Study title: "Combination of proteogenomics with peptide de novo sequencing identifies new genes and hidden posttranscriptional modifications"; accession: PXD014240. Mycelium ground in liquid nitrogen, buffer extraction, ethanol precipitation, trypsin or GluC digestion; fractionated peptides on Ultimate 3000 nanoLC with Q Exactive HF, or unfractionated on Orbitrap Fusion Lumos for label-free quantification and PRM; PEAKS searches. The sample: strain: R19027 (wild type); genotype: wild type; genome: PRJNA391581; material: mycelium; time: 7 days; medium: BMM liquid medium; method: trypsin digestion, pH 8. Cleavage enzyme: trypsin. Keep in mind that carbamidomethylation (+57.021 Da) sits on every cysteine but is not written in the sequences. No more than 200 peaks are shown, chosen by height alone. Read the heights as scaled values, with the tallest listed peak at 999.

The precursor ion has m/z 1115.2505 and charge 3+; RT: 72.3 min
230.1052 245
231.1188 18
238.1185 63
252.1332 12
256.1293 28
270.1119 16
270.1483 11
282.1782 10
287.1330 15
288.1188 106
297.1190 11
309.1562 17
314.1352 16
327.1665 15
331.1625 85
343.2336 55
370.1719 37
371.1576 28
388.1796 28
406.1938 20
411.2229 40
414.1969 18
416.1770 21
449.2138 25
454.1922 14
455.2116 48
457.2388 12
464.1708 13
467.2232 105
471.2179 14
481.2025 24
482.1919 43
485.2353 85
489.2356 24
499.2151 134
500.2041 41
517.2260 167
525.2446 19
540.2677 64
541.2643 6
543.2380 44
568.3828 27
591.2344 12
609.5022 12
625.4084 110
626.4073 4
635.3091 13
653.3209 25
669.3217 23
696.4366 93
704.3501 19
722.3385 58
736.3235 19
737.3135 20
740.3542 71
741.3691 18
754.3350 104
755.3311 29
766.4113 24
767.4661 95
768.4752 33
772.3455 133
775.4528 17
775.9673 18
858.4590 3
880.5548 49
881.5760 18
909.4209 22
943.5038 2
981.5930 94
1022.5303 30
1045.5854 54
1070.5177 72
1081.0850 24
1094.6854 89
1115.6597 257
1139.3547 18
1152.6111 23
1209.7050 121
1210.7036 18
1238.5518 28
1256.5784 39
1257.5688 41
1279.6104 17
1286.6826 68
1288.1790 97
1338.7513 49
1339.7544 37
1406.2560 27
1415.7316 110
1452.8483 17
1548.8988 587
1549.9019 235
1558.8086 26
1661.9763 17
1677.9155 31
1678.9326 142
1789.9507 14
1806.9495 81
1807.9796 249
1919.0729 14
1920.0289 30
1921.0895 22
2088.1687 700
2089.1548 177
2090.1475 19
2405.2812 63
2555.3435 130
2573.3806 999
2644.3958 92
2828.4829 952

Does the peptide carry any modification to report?
No, none to report.

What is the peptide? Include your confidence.
TQTGEPSAPATGSAPAIEEPIEDLTLAAGPKPVK
Estimated confidence: very high

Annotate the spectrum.
y3 at 343.2336, y5 at 568.3828, y6 at 625.4084, y7 at 696.4366, y8 at 767.4661, y9 at 880.5548, y10 at 981.5930, y11 at 1094.6854, y12 at 1209.7050, y13 at 1338.7513, y15 at 1548.8988, y16 at 1677.9155, y17 at 1806.9495, y18 at 1920.0289, y20 at 2088.1687, y26^2 at 1286.6826, b3 at 331.1625, b4 at 388.1796, b5 at 517.2260, b8 at 772.3455, b14 at 1256.5784, y17-NH3 at 1789.9507, y26-NH3 at 2555.3435, b3-NH3 at 314.1352, b4-H2O at 370.1719, b4-NH3 at 371.1576, b5-H2O at 499.2151, b5-NH3 at 500.2041, b8-H2O at 754.3350, b14-H2O at 1238.5518, internal PSA-H2O at 238.1185, internal PSA at 256.1293, internal PAI at 282.1782, internal QTG at 287.1330, internal TGE at 288.1188, internal SAPA at 327.1665, internal PAIE at 411.2229, internal PATGS at 414.1969, internal QTGE at 416.1770, internal PIED at 455.2116, internal PATGSA at 485.2353, y6 isotope at 626.4073, y8 isotope at 768.4752, y12 isotope at 1210.7036, y13 isotope at 1339.7544, y15 isotope at 1549.9019, y20 isotope at 2089.1548, y20 2nd isotope at 2090.1475

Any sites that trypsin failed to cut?
The peptide contains none.

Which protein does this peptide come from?
TUG ubiquitin-like domain-containing protein (SMACR_04581, A0A8S9A758), residues 205 to 238.